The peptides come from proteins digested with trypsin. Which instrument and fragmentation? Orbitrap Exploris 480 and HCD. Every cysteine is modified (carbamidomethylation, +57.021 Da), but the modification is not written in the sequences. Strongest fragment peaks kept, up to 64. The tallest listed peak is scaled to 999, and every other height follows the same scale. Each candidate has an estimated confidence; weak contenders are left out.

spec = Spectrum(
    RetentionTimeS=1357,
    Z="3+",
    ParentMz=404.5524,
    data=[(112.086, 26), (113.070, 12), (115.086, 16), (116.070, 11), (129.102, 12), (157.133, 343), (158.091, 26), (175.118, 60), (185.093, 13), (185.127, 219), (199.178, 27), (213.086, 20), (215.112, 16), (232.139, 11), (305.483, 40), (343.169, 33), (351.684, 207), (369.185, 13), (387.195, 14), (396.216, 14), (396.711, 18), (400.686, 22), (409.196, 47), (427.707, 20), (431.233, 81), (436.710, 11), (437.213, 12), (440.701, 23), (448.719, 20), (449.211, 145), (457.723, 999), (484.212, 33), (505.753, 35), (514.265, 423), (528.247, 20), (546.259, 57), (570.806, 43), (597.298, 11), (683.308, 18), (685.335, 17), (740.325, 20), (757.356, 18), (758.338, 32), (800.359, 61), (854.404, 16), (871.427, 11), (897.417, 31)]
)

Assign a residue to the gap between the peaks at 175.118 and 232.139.
The match is glycine (G): gap 57.021, residue mass 57.021.

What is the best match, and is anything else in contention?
{"ALIPDRDAQGR": 0.99}

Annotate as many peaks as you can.
112.09: immonium R-NH3; 157.13: a2; 158.09: y1-NH3; 175.12: y1; 185.09: internal-PD-CO; 185.13: b2; 213.09: internal-PD; 215.11: y2-NH3; 232.14: y2; 305.48: y8+++; 343.17: y3-NH3; 351.68: y6++; 369.19: internal-PDR; 400.69: y7-NH3++; 409.20: y7++; 431.23: y4; 448.72: y8-H2O++; 449.21: y8-NH3++; 457.72: y8++; 484.21: internal-PDRD; 505.75: y9-NH3++; 514.27: y9++; 528.25: y5-H2O; 546.26: y5; 570.81: y10++; 683.31: internal-PDRDAQ; 685.34: y6-NH3; 800.36: y7-NH3; 897.42: y8-NH3